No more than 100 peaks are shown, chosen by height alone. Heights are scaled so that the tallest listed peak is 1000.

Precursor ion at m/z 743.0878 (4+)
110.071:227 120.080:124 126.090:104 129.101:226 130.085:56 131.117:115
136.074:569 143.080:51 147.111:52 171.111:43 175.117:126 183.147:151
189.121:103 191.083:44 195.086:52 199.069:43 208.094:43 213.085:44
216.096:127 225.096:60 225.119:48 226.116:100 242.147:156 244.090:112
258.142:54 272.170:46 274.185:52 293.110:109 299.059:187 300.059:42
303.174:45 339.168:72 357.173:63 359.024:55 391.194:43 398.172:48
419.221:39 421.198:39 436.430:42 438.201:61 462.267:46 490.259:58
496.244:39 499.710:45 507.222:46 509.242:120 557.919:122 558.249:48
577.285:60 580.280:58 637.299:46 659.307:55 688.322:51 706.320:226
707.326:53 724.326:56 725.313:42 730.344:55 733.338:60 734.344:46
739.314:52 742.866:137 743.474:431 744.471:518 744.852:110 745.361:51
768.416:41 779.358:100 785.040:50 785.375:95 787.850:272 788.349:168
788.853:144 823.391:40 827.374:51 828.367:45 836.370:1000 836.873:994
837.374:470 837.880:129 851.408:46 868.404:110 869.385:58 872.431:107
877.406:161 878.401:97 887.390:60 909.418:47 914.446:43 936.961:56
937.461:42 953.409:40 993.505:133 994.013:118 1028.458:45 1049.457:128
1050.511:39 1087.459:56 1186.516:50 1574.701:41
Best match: SHNVAAGSYEAPLPPGSFHGDFAYGTYR at M+1
Match confidence: 90%
PTMs: none; Molecular formula: C135H186N36O41; Matched intensity: 57%; Bond coverage: 18 of 27; Protein's organism: Homo sapiens; Precursor neutral mass: 2968.322 Da (M+1 peak); Order not fixed by the main ion series: S1-H2, N3-V4, E10-A11, P12-L13, G16-F18, G20-D21, G25-Y27
Interpreted peaks:
175.117  y1
496.244  y4
659.307  y5
730.344  y6
877.406  y7
1049.457  y9
1186.516  y10
739.314  y13^2
1574.701  y14
787.850  y14^2
836.370  y15^2
557.919  y15^3
225.096  b2
438.201  b4
509.242  b5
580.280  b6
637.299  b7
724.326  b8
887.390  b9
1087.459  b11
827.374  y15-18^2
706.320  b8-18
869.385  b9-18
499.710  b10-18^2
143.080  int. AA
171.111  int. VA
195.086  int. HG
216.096  int. AGS
242.147  int. VAA
293.110  int. YE
462.267  int. PLPPG
110.071  H immonium
120.080  F immonium
136.074  Y immonium
558.249  y15^3 isotope
707.326  b8-18 isotope
788.349  y14^2 isotope
788.853  y14^2 2nd isotope
836.873  y15^2 isotope
837.374  y15^2 2nd isotope
837.880  y15^2 3rd isotope

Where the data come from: Derived from Homo sapiens. The peptides come from proteins digested with trypsin. Ions fragmented via HCD.